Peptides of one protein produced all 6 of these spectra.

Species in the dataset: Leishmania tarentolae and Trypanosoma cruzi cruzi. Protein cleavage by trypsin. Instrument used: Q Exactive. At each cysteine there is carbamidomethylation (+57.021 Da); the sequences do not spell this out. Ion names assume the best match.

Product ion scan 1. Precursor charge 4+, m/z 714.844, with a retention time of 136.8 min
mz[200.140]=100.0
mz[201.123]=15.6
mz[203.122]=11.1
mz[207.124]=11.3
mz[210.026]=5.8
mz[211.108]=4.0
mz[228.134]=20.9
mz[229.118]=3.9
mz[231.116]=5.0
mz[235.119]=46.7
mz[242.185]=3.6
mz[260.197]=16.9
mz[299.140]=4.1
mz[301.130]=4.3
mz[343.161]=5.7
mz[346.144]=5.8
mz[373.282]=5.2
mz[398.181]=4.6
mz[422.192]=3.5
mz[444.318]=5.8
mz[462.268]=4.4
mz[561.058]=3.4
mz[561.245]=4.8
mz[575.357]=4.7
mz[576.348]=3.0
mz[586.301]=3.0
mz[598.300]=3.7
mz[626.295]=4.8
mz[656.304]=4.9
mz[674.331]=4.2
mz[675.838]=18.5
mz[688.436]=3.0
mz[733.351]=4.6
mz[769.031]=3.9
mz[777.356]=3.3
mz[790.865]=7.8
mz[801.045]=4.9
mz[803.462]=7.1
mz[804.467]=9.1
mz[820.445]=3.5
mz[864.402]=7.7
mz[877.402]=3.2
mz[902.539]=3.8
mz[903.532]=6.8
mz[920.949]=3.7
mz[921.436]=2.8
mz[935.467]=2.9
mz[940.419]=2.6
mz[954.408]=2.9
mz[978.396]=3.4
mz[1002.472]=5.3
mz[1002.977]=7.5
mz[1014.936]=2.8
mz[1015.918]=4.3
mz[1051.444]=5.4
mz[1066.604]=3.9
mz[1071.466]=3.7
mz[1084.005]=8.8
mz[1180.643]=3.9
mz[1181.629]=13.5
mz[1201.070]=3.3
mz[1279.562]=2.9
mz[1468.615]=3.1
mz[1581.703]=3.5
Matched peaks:
260.197	y2 +IK
373.282	y3 +L
444.318	y4 +A
575.357	y5 +M
820.445	y7 +NM
935.467	y8 +D
675.838	y11²⁺ +CRV
733.351	y12²⁺ +D
790.865	y13²⁺ +D
864.402	y14²⁺ +F
920.949	y15²⁺ +L
1002.472	y16²⁺ +Y
1084.005	y17²⁺ +Y
1201.070	y19²⁺ +PH
801.045	y19³⁺
228.134	b2 +NL
343.161	b3 +D
242.185	y2-H2O
211.108	b2-NH3
200.140	a2
201.123	internal-LD-CO
207.124	internal-PH-CO
229.118	internal-LD
235.119	internal-PH
301.130	internal-HY
398.181	internal-PHY
561.245	internal-PHYY
674.331	internal-PHYYL
1002.977	y16²⁺+i
Putative peptide: NLDIPHYYLFDDCRVDNMMALIK
Probability: 99%
Next best: none

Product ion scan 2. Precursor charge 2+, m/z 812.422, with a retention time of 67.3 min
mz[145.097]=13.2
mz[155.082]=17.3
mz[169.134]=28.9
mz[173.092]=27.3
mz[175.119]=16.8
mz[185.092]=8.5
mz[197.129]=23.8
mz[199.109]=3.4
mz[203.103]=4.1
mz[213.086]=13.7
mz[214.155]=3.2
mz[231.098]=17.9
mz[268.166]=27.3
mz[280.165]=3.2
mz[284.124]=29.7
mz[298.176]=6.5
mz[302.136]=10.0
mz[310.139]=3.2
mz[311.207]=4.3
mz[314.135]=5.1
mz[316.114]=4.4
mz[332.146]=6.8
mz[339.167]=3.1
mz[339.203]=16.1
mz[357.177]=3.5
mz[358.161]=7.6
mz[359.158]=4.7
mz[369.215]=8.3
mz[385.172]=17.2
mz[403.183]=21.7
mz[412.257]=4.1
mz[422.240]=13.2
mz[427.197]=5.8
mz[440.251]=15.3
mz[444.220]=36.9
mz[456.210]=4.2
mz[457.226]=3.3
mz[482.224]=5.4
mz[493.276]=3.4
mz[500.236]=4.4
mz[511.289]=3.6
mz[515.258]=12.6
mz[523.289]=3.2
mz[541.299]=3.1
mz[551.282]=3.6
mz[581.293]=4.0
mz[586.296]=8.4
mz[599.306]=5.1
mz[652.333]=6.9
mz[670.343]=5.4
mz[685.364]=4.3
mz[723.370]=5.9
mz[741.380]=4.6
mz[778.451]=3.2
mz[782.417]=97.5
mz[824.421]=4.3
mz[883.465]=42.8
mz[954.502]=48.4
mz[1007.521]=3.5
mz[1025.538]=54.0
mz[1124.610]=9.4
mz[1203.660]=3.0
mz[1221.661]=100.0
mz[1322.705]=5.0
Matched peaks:
175.119	y1 +R
444.220	y4 +PGD
515.258	y5 +A
586.296	y6 +A
685.364	y7 +V
782.417	y8 +P
883.465	y9 +T
954.502	y10 +A
1025.538	y11 +A
1124.610	y12 +V
1221.661	y13 +P
1322.705	y14 +T
173.092	b2 +AT
302.136	b3 +E
403.183	b4 +T
500.236	b5 +P
599.306	b6 +V
670.343	b7 +A
741.380	b8 +A
427.197	y4-NH3
1007.521	y11-H2O
1203.660	y13-H2O
155.082	b2-H2O
284.124	b3-H2O
385.172	b4-H2O
482.224	b5-H2O
581.293	b6-H2O
652.333	b7-H2O
723.370	b8-H2O
824.421	b9-H2O
145.097	a2
169.134	internal-PV-CO
197.129	internal-PV
199.109	internal-TP
203.103	internal-TE-CO
213.086	internal-TE-H2O
231.098	internal-TE
268.166	internal-PVA
280.165	internal-TPV-H2O
298.176	internal-TPV
314.135	internal-TET-H2O
332.146	internal-TET
339.203	internal-PVAA
369.215	internal-TPVA
440.251	internal-PVAAT
493.276	internal-PVAAPG
Putative peptide: ATETPVAATPVAAPGDR
Probability: 99%
Next best: none

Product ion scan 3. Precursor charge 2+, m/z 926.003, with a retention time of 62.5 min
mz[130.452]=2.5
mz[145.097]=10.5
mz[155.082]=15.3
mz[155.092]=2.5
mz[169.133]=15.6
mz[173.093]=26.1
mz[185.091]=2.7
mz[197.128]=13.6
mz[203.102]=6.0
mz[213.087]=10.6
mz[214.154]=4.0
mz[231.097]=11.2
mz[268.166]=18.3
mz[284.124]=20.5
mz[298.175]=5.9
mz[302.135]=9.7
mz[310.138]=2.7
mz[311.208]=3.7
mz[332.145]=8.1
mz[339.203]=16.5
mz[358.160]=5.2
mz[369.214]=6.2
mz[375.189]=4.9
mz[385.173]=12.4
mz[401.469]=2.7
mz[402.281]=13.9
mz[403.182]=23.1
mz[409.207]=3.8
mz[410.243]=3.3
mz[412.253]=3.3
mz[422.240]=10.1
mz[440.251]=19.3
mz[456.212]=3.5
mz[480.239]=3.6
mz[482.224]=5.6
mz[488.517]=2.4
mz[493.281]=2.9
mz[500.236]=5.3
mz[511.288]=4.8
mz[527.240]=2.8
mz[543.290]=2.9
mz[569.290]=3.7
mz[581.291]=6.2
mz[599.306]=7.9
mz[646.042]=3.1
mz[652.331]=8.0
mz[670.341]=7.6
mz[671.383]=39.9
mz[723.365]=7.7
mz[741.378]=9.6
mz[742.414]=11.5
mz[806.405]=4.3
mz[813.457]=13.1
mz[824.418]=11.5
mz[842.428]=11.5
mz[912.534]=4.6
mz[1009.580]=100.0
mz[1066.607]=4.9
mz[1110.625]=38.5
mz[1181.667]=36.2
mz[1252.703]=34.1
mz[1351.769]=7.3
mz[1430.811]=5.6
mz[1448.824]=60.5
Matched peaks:
402.281	y3 +RVK
671.383	y6 +PGD
742.414	y7 +A
813.457	y8 +A
912.534	y9 +V
1009.580	y10 +P
1110.625	y11 +T
1181.667	y12 +A
1252.703	y13 +A
1351.769	y14 +V
1448.824	y15 +P
173.093	b2 +AT
302.135	b3 +E
403.182	b4 +T
500.236	b5 +P
599.306	b6 +V
670.341	b7 +A
741.378	b8 +A
842.428	b9 +T
1430.811	y15-H2O
155.082	b2-H2O
284.124	b3-H2O
385.173	b4-H2O
482.224	b5-H2O
581.291	b6-H2O
652.331	b7-H2O
723.365	b8-H2O
824.418	b9-H2O
145.097	a2
375.189	a4
169.133	internal-PV-CO
197.128	internal-PV
203.102	internal-TE-CO
213.087	internal-TE-H2O
231.097	internal-TE
268.166	internal-PVA
298.175	internal-TPV
332.145	internal-TET
339.203	internal-PVAA
369.214	internal-TPVA
440.251	internal-PVAAT
493.281	internal-PVAAPG
Putative peptide: ATETPVAATPVAAPGDRVK
Probability: 99%
Next best: none

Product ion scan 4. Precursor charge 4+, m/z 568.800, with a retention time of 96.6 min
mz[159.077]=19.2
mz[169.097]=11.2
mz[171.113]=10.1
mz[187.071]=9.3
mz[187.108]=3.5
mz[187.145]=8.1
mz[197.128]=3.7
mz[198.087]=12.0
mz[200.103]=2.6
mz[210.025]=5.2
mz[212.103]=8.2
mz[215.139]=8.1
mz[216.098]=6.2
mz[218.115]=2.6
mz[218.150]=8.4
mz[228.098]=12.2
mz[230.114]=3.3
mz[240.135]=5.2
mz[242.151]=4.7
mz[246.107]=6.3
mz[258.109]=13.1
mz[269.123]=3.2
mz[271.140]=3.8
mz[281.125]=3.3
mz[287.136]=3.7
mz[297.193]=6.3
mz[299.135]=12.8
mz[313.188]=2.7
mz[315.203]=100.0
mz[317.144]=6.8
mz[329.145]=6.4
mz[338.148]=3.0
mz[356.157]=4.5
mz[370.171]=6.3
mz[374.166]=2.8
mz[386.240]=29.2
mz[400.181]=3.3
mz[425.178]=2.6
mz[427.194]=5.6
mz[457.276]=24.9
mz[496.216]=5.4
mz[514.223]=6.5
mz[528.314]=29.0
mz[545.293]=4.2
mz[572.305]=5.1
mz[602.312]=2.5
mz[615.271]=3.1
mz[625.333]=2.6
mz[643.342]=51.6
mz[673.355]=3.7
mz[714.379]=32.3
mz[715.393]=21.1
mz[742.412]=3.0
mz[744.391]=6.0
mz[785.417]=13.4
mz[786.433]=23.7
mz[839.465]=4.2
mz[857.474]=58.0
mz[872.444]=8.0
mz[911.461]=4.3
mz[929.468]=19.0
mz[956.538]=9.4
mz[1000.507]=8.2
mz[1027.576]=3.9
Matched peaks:
218.150	y2 +AK
315.203	y3 +P
386.240	y4 +A
457.276	y5 +A
528.314	y6 +A
643.342	y7 +D
714.379	y8 +A
785.417	y9 +A
872.444	y10 +S
929.468	y11 +G
1000.507	y12 +A
215.139	b2 +IT
545.293	b5 +SKD
715.393	b7 +VA
786.433	b8 +A
857.474	b9 +A
956.538	b10 +V
1027.576	b11 +A
744.391	b17²⁺
297.193	y3-H2O
625.333	y7-H2O
911.461	y11-H2O
197.128	b2-H2O
839.465	b9-H2O
187.145	a2
159.077	internal-AS
169.097	internal-AP
171.113	internal-VA
187.071	internal-AD
198.087	internal-ASG-H2O
212.103	internal-GTA-H2O
216.098	internal-ASG
228.098	internal-SGT-H2O
230.114	internal-GTA
240.135	internal-AAP
242.151	internal-VAA
246.107	internal-SGT
258.109	internal-AAD
287.136	internal-GTAG
313.188	internal-VAAA
317.144	internal-ASGT
329.145	internal-AADA
Putative peptide: ITSKDVAAAVASGTAGSAADAAAPAK
Probability: 99%
Next best: none

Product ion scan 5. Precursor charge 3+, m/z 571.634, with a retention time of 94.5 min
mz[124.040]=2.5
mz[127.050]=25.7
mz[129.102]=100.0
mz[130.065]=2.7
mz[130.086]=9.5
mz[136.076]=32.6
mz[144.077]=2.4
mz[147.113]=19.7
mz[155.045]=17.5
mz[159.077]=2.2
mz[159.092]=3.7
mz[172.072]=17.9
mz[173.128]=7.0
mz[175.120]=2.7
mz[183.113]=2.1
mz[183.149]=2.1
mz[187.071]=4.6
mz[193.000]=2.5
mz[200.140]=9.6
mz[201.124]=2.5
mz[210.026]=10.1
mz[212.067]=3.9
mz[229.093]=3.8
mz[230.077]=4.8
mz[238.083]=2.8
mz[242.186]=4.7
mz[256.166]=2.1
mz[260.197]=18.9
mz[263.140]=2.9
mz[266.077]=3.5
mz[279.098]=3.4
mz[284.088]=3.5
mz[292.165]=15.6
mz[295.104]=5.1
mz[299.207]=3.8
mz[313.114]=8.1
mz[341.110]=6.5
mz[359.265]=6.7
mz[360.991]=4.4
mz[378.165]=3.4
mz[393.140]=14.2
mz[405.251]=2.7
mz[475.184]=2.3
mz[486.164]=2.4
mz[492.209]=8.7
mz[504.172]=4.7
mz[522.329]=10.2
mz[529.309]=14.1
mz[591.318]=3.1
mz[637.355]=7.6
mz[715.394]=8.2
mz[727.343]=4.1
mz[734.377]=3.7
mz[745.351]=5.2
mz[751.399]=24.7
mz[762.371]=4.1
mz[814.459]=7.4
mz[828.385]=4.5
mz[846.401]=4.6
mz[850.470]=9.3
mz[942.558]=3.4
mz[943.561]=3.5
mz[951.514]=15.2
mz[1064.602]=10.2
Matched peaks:
147.113	y1 +K
260.197	y2 +I
359.265	y3 +V
522.329	y4 +Y
637.355	y5 +D
751.399	y6 +N
850.470	y7 +V
951.514	y8 +T
1064.602	y9 +I
172.072	b2 +GN
229.093	b3 +G
129.102	y1-H2O
130.086	y1-NH3
242.186	y2-H2O
734.377	y6-NH3
155.045	b2-NH3
212.067	b3-NH3
341.110	b4-NH3
504.172	b5-NH3
745.351	b7-NH3
846.401	b8-NH3
144.077	a2
159.077	internal-GE-CO
173.128	internal-TV-CO
183.113	internal-TV-H2O
187.071	internal-GE
201.124	internal-TV
230.077	internal-ND
263.140	internal-YV
279.098	internal-DY
292.165	internal-YK
378.165	internal-DYV
393.140	internal-NDY
405.251	internal-YKI
492.209	internal-VNDY
136.076	immonium Y
Putative peptide: GNGEYKITVNDYVIK
Probability: 99%
Next best: none

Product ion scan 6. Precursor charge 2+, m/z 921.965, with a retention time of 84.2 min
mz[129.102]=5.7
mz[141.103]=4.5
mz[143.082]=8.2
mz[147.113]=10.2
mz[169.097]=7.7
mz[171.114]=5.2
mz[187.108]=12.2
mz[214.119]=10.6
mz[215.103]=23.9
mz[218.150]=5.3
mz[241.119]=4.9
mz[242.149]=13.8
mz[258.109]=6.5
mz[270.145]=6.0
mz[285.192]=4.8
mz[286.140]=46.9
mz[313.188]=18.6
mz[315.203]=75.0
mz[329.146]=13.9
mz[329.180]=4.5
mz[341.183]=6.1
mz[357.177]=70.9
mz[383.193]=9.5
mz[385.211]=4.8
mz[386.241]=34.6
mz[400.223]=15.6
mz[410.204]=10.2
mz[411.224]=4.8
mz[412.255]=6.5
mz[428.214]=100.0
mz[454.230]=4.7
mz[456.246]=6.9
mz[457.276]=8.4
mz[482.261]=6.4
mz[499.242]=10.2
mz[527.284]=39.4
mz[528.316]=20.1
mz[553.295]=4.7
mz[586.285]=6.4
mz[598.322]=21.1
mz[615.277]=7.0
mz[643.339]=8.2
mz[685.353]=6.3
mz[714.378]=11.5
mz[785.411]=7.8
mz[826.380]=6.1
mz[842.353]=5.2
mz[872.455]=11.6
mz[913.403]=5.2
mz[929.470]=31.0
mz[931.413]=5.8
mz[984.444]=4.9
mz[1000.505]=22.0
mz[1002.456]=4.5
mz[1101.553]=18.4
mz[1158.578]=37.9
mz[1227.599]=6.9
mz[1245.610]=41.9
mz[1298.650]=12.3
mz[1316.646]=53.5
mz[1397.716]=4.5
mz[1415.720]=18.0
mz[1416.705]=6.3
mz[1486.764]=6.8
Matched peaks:
147.113	y1 +K
218.150	y2 +A
315.203	y3 +P
386.241	y4 +A
457.276	y5 +A
528.316	y6 +A
643.339	y7 +D
714.378	y8 +A
785.411	y9 +A
872.455	y10 +S
929.470	y11 +G
1000.505	y12 +A
1101.553	y13 +T
1158.578	y14 +G
1245.610	y15 +S
1316.646	y16 +A
1415.720	y17 +V
1486.764	y18 +A
215.103	b2 +DV
286.140	b3 +A
357.177	b4 +A
428.214	b5 +A
527.284	b6 +V
598.322	b7 +A
685.353	b8 +S
129.102	y1-H2O
1227.599	y15-H2O
1298.650	y16-H2O
1397.716	y17-H2O
410.204	b5-H2O
187.108	a2
329.180	a4
400.223	a5
141.103	internal-AP-CO
143.082	internal-AA
169.097	internal-AP
171.114	internal-VA
214.119	internal-AAA
242.149	internal-VAA
258.109	internal-AAD
313.188	internal-VAAA
329.146	internal-AADA
Putative peptide: DVAAAVASGTAGSAADAAAPAK
Probability: 99%
Next best: none

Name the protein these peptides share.
Dihydrolipoamide acetyltransferase component of pyruvate dehydrogenase complex (LtaPh_3627200, A0A640KUM4, Leishmania tarentolae).

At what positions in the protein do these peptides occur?
ATETPVAATPVAAPGDR (131-147), ATETPVAATPVAAPGDRVK (131-149), ITSKDVAAAVASGTAGSAADAAAPAK (178-203), DVAAAVASGTAGSAADAAAPAK (182-203), NLDIPHYYLFDDCRVDNMMALIK (250-272), GNGEYKITVNDYVIK (278-292).

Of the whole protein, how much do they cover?
Residue count: 83 covered of 463 total (18%).